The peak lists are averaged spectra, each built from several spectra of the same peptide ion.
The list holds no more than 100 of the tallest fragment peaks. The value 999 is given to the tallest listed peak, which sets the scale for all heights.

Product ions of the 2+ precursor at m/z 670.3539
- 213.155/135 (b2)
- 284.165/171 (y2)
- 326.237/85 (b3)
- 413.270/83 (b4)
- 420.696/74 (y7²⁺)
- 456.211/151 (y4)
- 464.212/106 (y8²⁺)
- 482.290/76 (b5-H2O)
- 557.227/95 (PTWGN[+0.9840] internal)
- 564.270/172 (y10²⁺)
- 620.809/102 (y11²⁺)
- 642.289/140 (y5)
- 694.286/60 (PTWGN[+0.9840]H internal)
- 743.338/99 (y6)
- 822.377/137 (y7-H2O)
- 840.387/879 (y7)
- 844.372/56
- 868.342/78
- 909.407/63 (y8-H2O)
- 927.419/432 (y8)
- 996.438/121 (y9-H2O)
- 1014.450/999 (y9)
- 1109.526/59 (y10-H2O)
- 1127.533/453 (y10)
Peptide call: VLISSPTWGN[+0.9840]HK (very strong, 99%)
Modifications: deamidation on N10
Theoretical neutral mass: 1338.6932 Da
Bond coverage: 9 of 11
Order not fixed by the main ion series: G9-N10, H11-K12

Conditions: The sample is from Zea mays. Fragmentation | CID.